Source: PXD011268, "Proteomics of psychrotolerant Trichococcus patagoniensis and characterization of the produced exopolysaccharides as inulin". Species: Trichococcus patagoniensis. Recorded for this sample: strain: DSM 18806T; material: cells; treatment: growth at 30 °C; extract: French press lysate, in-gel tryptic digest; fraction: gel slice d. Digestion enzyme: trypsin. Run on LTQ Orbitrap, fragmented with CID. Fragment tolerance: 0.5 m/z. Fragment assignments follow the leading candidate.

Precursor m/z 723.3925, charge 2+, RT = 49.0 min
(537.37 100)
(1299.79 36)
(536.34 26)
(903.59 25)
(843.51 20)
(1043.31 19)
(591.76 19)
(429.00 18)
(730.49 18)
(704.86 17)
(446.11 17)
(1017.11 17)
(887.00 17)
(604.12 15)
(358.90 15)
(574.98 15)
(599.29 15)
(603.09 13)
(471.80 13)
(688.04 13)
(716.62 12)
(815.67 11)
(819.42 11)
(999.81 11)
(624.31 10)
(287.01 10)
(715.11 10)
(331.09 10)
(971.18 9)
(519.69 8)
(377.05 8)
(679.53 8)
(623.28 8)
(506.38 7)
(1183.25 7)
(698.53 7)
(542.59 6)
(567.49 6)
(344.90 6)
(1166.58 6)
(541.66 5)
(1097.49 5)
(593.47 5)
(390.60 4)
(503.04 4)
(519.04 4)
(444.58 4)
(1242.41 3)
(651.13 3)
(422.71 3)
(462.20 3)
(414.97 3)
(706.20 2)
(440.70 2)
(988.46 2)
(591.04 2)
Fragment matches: y5 = 429.00, y7 = 599.29, y8 = 730.49, y9 = 843.51, b3 = 377.05, b5 = 603.09, b6 = 716.62, b13 = 1299.79, y12-NH3 = 1166.58, b6-H2O = 698.53, b10-NH3 = 1097.49, a4 = 462.20, a7 = 819.42
Peptide call: MMNLIIMGLPGAGK 0.99
Chemical formula: C63H112N16O16S3
Backbone bonds with an ion: 6 of 13
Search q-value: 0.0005
Source protein: Adenylate kinase (adk, A0A2T5IP74)
Measured neutral mass: 1444.770 Da